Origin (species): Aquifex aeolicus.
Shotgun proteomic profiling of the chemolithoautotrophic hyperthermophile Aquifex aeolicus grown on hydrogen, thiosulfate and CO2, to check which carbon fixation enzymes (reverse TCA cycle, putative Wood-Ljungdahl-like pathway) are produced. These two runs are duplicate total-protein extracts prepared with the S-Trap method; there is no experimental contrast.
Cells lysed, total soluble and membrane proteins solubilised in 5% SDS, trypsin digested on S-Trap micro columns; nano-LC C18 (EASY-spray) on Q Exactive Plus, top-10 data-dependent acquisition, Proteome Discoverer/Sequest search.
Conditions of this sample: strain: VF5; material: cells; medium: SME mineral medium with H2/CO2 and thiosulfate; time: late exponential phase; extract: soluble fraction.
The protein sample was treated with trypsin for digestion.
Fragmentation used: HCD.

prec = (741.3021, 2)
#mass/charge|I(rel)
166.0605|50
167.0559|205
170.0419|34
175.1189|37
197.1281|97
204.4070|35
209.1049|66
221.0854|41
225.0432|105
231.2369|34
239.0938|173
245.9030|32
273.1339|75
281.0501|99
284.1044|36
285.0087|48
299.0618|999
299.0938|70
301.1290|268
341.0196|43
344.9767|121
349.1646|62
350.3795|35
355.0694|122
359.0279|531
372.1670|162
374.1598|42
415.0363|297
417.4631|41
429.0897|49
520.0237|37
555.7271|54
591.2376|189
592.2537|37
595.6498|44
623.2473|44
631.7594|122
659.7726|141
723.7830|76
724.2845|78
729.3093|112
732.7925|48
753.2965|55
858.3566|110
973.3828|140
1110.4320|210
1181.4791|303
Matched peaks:
mz,ion
175.1189,y1
349.1646,y2
592.2537,y4
729.3093,y5
858.3566,y6
973.3828,y7
1110.4320,y8
555.7271,y8^2
1181.4791,y9
591.2376,y9^2
659.7726,y10^2
301.1290,b2
372.1670,b3
753.2965,b6
273.1339,a2
732.7925,parent-NH3^2
Putative peptide: YHAHDEHNEC[+71.0371]R
Confidence: good, 90%
Share of listed intensity explained: 34% | Cleavages seen: 9 of 10 | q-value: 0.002 | Source protein: Small ribosomal subunit protein uS17 (rpsQ, O66439) | Protein positions: 53-63 | Organism: Aquifex aeolicus | Observed mass: 1480.590 Da